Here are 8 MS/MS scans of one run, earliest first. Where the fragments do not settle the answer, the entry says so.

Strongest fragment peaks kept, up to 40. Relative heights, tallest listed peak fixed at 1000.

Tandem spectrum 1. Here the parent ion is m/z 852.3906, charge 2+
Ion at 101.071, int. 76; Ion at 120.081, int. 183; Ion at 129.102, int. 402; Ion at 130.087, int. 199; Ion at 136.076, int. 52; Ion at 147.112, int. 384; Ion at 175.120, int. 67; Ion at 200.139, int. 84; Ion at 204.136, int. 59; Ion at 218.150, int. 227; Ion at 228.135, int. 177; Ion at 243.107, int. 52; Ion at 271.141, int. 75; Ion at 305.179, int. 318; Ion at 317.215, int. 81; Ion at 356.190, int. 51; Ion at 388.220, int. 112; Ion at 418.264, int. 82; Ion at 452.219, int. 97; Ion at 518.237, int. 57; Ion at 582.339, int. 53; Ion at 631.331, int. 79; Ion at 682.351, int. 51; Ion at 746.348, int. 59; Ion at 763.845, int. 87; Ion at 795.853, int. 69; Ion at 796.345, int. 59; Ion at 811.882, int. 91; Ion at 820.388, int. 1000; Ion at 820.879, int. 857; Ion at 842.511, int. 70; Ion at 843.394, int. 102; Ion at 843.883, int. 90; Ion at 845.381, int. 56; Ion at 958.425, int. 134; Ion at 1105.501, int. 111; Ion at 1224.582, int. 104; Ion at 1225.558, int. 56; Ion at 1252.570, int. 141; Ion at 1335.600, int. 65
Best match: INQDTDRDFFM(+15.99)SAK
Confidence: 0.99
Formula: C72H110N20O26S
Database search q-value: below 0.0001
Stretches of unproven order: D4-R7
Fragment ions: 147.112: y1, 218.150: y2, 305.179: y3, 452.219: y4, 746.348: y6, 795.853: y13²⁺, 228.135: b2, 356.190: b3, 843.394: b7, 958.425: b8, 1105.501: b9, 1252.570: b10, 129.102: y1-H2O, 130.087: y1-NH3, 388.220: y4-CH4SO, 763.845: y13-CH4SO²⁺, 1335.600: b11-CH4SO, 200.139: a2, 820.388: parent-CH4SO²⁺, 843.883: parent-NH3²⁺, 101.071: Imm-Q, 120.081: Imm-F

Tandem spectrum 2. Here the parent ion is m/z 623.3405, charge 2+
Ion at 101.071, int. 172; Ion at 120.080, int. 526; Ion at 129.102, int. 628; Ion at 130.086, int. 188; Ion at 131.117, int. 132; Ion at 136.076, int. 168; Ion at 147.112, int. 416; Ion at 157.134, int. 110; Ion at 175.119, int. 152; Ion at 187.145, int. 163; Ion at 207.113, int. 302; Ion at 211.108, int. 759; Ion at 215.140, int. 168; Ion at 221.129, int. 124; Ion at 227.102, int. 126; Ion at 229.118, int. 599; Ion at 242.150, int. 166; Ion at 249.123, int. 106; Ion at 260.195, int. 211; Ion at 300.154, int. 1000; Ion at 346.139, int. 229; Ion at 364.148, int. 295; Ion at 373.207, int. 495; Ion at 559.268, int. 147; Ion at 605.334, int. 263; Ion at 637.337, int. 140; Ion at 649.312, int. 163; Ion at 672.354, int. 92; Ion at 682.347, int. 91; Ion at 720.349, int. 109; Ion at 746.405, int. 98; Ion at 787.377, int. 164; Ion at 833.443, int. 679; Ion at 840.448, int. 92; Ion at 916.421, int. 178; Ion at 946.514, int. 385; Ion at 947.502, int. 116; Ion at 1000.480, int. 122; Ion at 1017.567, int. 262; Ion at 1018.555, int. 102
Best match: EIGLLEESISR
Confidence: 0.70
Other contenders: another sequence or form 0.30
Fragment ions: 175.119: y1, 720.349: y6, 833.443: y7, 946.514: y8, 300.154: b3, 215.140: a2

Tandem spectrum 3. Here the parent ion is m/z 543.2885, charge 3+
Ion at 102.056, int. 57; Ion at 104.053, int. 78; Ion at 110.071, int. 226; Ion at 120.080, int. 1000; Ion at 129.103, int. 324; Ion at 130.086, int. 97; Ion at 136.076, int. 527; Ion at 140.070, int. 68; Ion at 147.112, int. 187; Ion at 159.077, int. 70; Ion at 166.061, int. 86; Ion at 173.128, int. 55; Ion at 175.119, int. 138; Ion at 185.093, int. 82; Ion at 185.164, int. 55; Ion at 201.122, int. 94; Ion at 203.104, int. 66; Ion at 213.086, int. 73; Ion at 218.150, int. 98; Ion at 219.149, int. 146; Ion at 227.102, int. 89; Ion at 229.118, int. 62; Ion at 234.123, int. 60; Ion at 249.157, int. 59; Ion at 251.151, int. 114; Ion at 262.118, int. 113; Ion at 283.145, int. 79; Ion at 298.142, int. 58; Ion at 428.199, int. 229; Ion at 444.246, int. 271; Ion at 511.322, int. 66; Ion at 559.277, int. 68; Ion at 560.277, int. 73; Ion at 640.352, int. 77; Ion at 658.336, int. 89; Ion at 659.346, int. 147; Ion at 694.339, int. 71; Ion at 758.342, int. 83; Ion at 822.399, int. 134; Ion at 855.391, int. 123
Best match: IHSVLDWHHTNLR
Confidence: 0.90
Formula: C73H110N24O19
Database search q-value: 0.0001
Stretches of unproven order: I1-H2, S3-H8, H9-L12
Fragment ions: 175.119: y1, 640.352: y5, 251.151: b2, 110.071: Imm-H

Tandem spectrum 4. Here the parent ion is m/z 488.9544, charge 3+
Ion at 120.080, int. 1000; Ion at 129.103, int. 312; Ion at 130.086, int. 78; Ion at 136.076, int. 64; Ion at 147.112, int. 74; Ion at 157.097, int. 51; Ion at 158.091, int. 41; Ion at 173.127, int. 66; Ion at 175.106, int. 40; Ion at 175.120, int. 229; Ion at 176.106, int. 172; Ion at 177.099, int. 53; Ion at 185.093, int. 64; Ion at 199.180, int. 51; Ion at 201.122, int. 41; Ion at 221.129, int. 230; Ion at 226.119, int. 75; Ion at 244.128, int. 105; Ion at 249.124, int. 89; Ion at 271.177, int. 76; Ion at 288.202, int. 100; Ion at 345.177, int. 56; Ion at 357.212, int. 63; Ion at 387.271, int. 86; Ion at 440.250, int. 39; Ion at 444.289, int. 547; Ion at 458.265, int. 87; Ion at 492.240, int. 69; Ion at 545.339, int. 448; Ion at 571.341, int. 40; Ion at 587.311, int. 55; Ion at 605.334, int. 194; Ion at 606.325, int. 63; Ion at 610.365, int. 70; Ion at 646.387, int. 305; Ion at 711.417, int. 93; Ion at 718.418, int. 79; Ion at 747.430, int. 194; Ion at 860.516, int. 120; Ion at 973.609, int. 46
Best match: FTDKIITTTGVLR
Confidence: 0.99
Formula: C66H113N17O20
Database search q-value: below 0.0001
Stretches of unproven order: F1-T2, D3-K4
Fragment ions: 175.120: y1, 288.202: y2, 387.271: y3, 444.289: y4, 545.339: y5, 646.387: y6, 747.430: y7, 860.516: y8, 973.609: y9, 249.124: b2, 492.240: b4, 605.334: b5, 718.418: b6, 158.091: y1-NH3, 271.177: y2-NH3, 587.311: b5-H2O, 221.129: a2, 129.103: internal-GV-CO, 157.097: internal-GV, 244.128: internal-DK, 345.177: internal-TDK, 357.212: internal-DKI, 120.080: Imm-F

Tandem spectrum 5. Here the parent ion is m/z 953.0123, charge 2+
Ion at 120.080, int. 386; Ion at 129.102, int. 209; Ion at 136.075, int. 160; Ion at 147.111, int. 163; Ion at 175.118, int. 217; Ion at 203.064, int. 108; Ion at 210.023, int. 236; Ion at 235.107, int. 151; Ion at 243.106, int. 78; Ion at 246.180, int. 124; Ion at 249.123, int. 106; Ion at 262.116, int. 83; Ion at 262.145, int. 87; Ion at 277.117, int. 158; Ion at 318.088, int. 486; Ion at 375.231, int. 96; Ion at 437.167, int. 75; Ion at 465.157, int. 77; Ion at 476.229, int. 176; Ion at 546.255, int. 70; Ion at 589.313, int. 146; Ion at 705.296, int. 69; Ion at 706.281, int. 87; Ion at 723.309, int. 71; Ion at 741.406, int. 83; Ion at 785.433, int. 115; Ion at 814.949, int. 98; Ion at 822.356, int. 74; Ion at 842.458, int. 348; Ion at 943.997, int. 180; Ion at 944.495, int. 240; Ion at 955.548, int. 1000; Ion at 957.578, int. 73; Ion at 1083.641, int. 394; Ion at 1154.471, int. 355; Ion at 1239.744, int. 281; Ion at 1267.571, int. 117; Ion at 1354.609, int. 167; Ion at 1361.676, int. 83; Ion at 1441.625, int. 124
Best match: EFFNQGVKPGELAIISR
Confidence: 0.90
Formula: C87H137N23O25
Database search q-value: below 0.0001
Stretches of unproven order: E1-F2, N4-Q5, P9-I14
Fragment ions: 175.118: y1, 262.145: y2, 375.231: y3, 955.548: y9, 1083.641: y10, 1239.744: y12, 741.406: y14²⁺, 814.949: y15²⁺, 277.117: b2, 723.309: b6, 822.356: b7, 705.296: b6-H2O, 706.281: b6-NH3, 249.123: a2, 943.997: parent-H2O²⁺, 944.495: parent-NH3²⁺, 243.106: internal-NQ, 262.116: internal-FN, 120.080: Imm-F

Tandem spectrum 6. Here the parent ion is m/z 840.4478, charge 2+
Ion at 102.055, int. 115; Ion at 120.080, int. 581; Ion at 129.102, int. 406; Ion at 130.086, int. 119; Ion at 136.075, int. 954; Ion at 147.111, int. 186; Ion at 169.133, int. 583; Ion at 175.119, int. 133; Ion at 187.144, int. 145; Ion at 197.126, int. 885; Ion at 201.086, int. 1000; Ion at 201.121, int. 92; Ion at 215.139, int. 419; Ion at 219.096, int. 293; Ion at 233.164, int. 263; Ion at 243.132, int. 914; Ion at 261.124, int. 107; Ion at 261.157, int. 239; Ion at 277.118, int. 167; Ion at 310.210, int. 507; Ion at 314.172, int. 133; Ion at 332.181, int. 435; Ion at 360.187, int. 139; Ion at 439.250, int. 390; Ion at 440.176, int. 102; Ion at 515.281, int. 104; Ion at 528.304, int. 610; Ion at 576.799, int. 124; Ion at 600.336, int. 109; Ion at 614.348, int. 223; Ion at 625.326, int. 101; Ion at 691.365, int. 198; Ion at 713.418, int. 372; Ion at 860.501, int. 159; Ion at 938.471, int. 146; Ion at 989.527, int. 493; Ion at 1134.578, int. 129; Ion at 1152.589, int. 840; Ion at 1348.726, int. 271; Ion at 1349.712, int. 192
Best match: LTGKDVVFEYPVIEA
Confidence: 0.99
Formula: C79H122N16O24
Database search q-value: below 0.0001
Protein's organism: Arabidopsis thaliana
Stretches of unproven order: L1-T2, G3-D5, F8-E9, E14-A15
Fragment ions: 219.096: y2, 332.181: y3, 528.304: y5, 691.365: y6, 215.139: b2, 515.281: b5, 614.348: b6, 713.418: b7, 989.527: b9, 1152.589: b10, 576.799: b10²⁺, 625.326: b11²⁺, 1348.726: b12, 201.086: y2-H2O, 314.172: y3-H2O, 197.126: b2-H2O, 1134.578: b10-H2O, 187.144: a2, 243.132: internal-IE, 261.124: internal-YP, 277.118: internal-FE, 310.210: internal-PVI, 102.055: Imm-E, 120.080: Imm-F, 136.075: Imm-Y

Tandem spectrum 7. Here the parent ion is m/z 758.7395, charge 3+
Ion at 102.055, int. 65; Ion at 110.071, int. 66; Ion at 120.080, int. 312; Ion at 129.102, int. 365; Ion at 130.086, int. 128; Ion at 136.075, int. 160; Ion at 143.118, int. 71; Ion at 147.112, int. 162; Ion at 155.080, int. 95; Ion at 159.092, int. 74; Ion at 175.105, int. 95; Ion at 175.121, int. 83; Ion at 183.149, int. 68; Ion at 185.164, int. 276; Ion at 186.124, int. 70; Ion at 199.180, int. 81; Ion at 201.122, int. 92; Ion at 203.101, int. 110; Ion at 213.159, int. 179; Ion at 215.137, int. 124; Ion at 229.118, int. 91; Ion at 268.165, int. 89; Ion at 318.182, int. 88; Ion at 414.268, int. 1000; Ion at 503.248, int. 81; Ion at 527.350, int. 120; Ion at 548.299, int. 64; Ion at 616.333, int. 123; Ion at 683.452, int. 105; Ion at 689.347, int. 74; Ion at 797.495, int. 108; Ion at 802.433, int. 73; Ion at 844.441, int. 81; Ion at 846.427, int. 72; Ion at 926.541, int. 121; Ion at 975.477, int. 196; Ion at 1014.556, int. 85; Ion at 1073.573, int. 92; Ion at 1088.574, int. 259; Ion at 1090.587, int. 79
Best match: TTDGKPFVELLM(+15.99)ENGVIPGIK
Confidence: 0.99
Formula: C102H168N24O32S
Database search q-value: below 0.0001
Protein's organism: Arabidopsis thaliana
Stretches of unproven order: D3-K5, P6-V8, G15-V16, P18-I20
Fragment ions: 147.112: y1, 414.268: y4, 527.350: y5, 683.452: y7, 797.495: y8, 926.541: y9, 1073.573: y10, 203.101: b2, 503.248: b5, 846.427: b8, 975.477: b9, 1088.574: b10, 129.102: y1-H2O, 130.086: y1-NH3, 175.105: a2, 155.080: internal-PG, 185.164: internal-VI-CO, 186.124: internal-GK, 201.122: internal-VE-CO, 213.159: internal-VI, 229.118: internal-VE, 268.165: internal-IPG, 102.055: Imm-E, 120.080: Imm-F

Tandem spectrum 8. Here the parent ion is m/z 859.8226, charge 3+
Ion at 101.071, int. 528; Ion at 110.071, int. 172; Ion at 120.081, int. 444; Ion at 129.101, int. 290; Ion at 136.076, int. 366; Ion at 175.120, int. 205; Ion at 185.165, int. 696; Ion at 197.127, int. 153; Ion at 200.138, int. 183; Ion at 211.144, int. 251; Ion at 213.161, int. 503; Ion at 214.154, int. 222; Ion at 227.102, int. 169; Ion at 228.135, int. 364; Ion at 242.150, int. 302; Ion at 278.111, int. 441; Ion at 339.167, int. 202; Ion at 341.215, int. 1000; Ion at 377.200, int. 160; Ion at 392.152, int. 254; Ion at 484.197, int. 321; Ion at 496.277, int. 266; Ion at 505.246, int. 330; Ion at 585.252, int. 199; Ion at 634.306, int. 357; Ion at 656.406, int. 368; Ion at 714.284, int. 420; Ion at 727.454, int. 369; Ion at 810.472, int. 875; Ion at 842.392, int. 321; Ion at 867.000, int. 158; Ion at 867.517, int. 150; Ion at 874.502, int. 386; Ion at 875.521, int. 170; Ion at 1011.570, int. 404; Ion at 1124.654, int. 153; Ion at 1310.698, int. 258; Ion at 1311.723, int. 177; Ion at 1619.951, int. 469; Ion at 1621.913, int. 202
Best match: LVQLNYNIPLVADIHFAPTVALR
Confidence: 0.99
Formula: C121H193N31O31
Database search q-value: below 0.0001
Stretches of unproven order: L1-V2, L4-N7, P9-V11, A12-D13, P18-L22
Fragment ions: 175.120: y1, 656.406: y6, 727.454: y7, 874.502: y8, 1011.570: y9, 1124.654: y10, 1310.698: y12, 1619.951: y15, 810.472: y15²⁺, 867.000: y16²⁺, 213.161: b2, 341.215: b3, 185.165: a2, 200.138: internal-VQ-CO, 211.144: internal-IP, 214.154: internal-QL-CO, 228.135: internal-VQ, 242.150: internal-QL, 278.111: internal-NY, 392.152: internal-NYN, 496.277: internal-PLVAD, 101.071: Imm-Q, 110.071: Imm-H, 120.081: Imm-F, 136.076: Imm-Y

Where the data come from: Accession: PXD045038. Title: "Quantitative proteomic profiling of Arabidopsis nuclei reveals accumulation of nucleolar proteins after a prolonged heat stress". Organism of origin: Arabidopsis thaliana. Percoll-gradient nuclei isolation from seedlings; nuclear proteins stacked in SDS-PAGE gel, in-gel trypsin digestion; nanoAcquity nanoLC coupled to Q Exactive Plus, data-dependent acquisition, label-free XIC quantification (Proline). Conditions of this sample: strain: Col-0; material: seedling nuclei; time: 15-day-old seedlings; medium: MS medium with 1% sucrose; extract: nuclear protein extract. Proteins were proteolysed with trypsin. The mass spectrometer was Q Exactive Plus.